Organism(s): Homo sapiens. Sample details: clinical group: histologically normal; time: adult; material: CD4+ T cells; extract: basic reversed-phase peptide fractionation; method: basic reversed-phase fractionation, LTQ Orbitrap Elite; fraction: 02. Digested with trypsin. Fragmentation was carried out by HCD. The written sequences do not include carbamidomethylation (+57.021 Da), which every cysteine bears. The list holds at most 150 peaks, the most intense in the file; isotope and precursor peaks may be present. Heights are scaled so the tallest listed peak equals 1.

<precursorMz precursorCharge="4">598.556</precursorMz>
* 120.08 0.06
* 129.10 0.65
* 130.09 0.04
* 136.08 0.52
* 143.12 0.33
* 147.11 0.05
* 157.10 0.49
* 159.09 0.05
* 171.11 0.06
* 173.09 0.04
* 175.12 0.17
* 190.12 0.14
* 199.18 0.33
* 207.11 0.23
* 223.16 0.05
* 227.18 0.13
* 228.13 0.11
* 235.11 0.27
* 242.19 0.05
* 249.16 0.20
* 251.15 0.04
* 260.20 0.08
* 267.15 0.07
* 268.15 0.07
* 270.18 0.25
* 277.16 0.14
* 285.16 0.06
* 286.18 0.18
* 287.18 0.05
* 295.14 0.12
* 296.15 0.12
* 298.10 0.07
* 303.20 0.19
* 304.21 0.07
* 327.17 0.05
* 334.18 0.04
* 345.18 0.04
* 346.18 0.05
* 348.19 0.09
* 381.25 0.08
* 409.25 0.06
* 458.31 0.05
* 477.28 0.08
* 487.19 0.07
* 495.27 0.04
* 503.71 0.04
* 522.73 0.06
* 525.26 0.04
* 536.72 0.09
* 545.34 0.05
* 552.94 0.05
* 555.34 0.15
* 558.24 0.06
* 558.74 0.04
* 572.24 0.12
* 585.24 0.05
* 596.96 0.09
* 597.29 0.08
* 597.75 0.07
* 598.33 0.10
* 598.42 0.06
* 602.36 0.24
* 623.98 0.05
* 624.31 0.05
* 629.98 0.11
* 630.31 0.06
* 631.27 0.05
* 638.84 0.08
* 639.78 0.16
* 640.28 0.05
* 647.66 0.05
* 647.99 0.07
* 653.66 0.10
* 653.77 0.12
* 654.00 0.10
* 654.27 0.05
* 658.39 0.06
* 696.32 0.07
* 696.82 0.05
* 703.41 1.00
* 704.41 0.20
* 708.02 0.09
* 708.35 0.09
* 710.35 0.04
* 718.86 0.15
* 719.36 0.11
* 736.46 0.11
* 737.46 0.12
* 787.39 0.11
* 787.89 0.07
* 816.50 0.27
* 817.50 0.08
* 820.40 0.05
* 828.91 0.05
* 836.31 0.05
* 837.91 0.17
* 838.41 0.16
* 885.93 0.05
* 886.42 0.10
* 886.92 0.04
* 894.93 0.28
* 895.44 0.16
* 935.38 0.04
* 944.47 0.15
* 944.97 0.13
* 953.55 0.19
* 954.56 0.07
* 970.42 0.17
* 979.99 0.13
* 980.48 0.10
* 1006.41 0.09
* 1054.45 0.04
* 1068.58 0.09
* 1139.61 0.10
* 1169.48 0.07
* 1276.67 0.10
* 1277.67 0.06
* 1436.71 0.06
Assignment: [Carbamyl]-LLYAVNTHCHADHITGSGLLR
Confidence: secure
Modifications: carbamylation on the N-terminus | Backbone bonds with an ion: 18 of 20 | Protein: Persulfide dioxygenase ETHE1, mitochondrial (ETHE1, O95571) | Species: Homo sapiens | Measured neutral mass: 2390.195 Da | Order not shown by the fragments: G18-L20
Explained peaks: 129.10 a1 | 136.08 imm Y | 143.12 AV-CO internal | 157.10 b1 | 171.11 AV internal | 175.12 y1 | 199.18 LL-CO internal | 207.11 YA-CO internal | 223.16 HI-CO internal | 227.18 LL internal | 235.11 YA internal | 242.19 a2 | 249.16 LY-CO internal | 251.15 HI internal | 270.18 b2 | 277.16 LY internal | 285.16 AVN internal | 298.10 HC internal | 334.18 YAV internal | 348.19 LYA internal | 458.31 y4 | 477.28 y9++ | 525.26 y14+++ | 545.34 y5 | 602.36 y6 | 629.98 y17+++ | 630.31 y17+++ M+1 | 638.84 y12++ | 653.66 y18+++ | 654.00 y18+++ M+1 | 703.41 y7 | 704.41 y7 M+1 | 708.02 y19+++ | 708.35 y19+++ M+1 | 710.35 y13-NH3++ | 718.86 y13++ | 719.36 y13++ M+1 | 787.39 y14++ | 787.89 y14++ M+1 | 816.50 y8 | 817.50 y8 M+1 | 828.91 y15-H2O++ | 837.91 y15++ | 838.41 y15++ M+1 | 885.93 y16-H2O++ | 886.42 b15-H2O++ | 886.92 b15-H2O++ M+1 | 894.93 y16++ | 895.44 y16++ M+1 | 944.47 y17++ | 944.97 y17++ M+1 | 953.55 y9 | 954.56 y9 M+1 | 979.99 y18++ | 980.48 y18++ M+1 | 1068.58 y10 | 1139.61 y11 | 1276.67 y12 | 1277.67 y12 M+1 | 1436.71 y13